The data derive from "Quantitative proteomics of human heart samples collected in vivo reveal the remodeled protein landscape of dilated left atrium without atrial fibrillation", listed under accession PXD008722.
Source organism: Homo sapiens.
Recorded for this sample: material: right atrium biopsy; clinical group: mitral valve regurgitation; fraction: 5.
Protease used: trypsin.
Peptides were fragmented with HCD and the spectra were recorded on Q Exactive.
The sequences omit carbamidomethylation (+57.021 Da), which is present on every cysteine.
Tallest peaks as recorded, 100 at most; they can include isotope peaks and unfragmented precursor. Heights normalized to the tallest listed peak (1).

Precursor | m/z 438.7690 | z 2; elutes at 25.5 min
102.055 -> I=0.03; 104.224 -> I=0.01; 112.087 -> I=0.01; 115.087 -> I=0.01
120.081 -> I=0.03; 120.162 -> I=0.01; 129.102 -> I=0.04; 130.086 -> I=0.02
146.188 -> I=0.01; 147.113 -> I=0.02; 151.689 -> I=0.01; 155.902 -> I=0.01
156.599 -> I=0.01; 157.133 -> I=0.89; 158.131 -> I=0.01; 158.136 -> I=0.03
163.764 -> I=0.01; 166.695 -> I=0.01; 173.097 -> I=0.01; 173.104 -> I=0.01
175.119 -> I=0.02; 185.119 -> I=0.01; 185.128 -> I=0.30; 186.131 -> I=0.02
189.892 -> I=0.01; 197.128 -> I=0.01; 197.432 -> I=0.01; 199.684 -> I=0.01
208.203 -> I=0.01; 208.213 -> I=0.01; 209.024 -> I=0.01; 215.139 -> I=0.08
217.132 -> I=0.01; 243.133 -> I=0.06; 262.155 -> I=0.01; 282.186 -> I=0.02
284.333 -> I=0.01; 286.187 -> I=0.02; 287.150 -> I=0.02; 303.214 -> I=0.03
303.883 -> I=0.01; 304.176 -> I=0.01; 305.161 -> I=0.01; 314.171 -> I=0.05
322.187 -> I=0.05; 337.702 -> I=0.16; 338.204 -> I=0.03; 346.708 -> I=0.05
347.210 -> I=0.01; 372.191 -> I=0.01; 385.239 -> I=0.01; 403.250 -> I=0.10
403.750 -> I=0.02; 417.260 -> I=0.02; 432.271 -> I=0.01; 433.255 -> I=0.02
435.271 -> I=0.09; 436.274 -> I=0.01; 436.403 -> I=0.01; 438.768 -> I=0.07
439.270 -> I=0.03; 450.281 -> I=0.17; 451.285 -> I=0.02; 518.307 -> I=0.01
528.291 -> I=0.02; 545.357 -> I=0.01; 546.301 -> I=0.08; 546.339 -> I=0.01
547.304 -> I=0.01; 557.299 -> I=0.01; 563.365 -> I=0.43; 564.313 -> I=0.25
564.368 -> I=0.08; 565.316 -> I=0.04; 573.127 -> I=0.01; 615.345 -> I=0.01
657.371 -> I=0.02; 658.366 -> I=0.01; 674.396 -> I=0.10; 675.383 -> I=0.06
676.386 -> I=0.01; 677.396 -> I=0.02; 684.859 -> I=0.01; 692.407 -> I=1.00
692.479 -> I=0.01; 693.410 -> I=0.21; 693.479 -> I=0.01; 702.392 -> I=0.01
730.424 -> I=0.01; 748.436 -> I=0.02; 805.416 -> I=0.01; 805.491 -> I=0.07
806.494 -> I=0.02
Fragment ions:
  692.407 y5
  157.133 a2
  563.365 y4
  185.128 b2
  693.410 y5 13C
  450.281 y3
  337.702 y5-H2O++
  674.396 y5-H2O
  403.250 y6++
  546.301 internal ELFR
  215.139 internal LE-CO
  564.368 y4 13C
  805.491 y6
  438.768 prec++
  243.133 internal LE
  675.383 y5-NH3
  314.171 b3
  346.708 y5++
  129.102 y1-H2O
  120.081 imm(F)
  303.214 y2
  158.136 a2 13C
  102.055 imm(E)
  338.204 y5-H2O++ 13C
  439.270 prec++ 13C
  403.750 y6++ 13C
  147.113 y1
  451.285 y3 13C
  806.494 y6 13C
  130.086 y1-NH3
  433.255 y3-NH3
  282.186 y4++
  286.187 y2-NH3
  186.131 b2 13C
  417.260 internal LFR
  546.339 y4-NH3
  676.386 y5-NH3 13C
  547.304 internal ELFR 13C
  347.210 y5++ 13C
  304.176 internal FR
  545.357 y4-H2O
  730.424 b6
  432.271 y3-H2O
  112.087 imm(R-NH3)
Likeliest peptide: ALELFRK
Probability correct: 0.99
Modified residues: none | Precursor mass error: +0.6 ppm | Bonds covered: 6 of 6 | Protein match: Myoglobin (MB, P02144) | Location: 135-141 | Species: Homo sapiens | Order taken from the database: none